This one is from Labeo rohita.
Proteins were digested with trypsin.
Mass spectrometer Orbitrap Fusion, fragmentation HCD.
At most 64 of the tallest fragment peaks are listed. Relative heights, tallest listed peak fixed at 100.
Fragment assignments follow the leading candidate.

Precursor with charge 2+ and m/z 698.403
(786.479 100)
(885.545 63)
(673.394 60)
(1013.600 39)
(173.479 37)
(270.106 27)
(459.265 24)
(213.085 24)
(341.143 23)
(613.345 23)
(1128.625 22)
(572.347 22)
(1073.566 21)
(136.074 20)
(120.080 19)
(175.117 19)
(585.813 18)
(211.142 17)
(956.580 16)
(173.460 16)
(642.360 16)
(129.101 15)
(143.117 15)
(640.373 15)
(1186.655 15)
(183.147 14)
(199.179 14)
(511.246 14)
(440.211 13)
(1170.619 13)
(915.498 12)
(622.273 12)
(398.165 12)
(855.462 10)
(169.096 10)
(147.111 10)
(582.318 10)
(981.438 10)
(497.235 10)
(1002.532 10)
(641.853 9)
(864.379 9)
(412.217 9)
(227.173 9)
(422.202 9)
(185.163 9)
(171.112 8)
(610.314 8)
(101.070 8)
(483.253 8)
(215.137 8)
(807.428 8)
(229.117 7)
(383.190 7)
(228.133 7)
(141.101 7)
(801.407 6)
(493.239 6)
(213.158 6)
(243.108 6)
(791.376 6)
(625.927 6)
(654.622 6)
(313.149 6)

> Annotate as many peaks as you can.
y1 +R	175.117
y4 +ANV	459.265
y5 +I	572.347
y6 +T	673.394
y7 +L	786.479
y8 +V	885.545
y9 +A	956.580
y10 +G	1013.600
y11 +D	1128.625
y12++ +P	613.345
y13++ +G	641.853
b2 +LG	171.112
b4 +PD	383.190
b5 +G	440.211
b6 +A	511.246
b7 +V	610.314
b5-H2O	422.202
b6-H2O	493.239
a2	143.117
a5	412.217
a6	483.253
a7	582.318
VL-CO internal	185.163
PD internal	213.085
VL internal	213.158
LT internal	215.137
GAV internal	228.133
GPD internal	270.106
PDGA internal	341.143

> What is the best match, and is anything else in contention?
LGPDGAVLTIANVR (firm, 99%)

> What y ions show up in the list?
y1, y4, y5, y6, y7, y8, y9, y10, y11, y12 and y13.

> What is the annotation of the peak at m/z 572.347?
The signal at m/z 572.347 corresponds to y5, namely the last 5 residues (IANVR), charge 1+.

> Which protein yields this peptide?
Basement membrane-specific heparan sulfate proteoglycan core protein (H4Q32_030598, A0ABQ8N1V1), residues 70 to 83.